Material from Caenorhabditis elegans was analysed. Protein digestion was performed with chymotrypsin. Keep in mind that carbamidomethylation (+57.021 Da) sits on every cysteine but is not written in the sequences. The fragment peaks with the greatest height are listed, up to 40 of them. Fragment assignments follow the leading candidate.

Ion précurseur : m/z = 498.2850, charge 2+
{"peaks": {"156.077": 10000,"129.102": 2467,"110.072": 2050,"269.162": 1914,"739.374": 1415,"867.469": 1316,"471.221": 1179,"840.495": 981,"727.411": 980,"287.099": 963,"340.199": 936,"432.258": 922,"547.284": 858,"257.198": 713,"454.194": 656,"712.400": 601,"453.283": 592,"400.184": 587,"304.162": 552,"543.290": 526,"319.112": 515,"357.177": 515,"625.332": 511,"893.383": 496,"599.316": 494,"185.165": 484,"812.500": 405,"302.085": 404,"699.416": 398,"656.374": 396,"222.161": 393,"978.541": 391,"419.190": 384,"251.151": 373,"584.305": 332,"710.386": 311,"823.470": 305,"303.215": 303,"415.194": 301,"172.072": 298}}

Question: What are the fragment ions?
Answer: 110.072 [immonium H] | 156.077 [y(1)] | 172.072 [int(NG)] | 251.151 [y(2)-H2O] | 257.198 [b(2)] | 269.162 [y(2)] | 287.099 [int(NGD)] | 304.162 [y(6)-H2O(2+)] | 340.199 [y(3)] | 357.177 [int(GDIA)] | 400.184 [int(NGDI)] | 415.194 [int(KNGD)] | 453.283 [y(4)] | 543.290 [b(5)] | 625.332 [y(6)] | 656.374 [b(6)] | 699.416 [a(7)] | 710.386 [b(7)-NH3] | 727.411 [b(7)] | 739.374 [y(7)] | 812.500 [a(8)] | 823.470 [b(8)-NH3] | 840.495 [b(8)] | 867.469 [y(8)]

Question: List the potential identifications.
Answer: {"KKNGDIALH": "very strong"}

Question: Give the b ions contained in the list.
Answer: b2, b5, b6, b7 and b8.

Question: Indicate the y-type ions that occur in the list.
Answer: y1, y2, y3, y4, y6, y7 and y8.

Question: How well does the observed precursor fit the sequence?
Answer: The theoretical value, m/z 498.2853, yields a relative error of -0.5 ppm.

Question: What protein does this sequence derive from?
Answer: 32 kDa beta-galactoside-binding lectin lec-3 (lec-3, Q09581), residues 184 to 192 (shared; other genes: 1).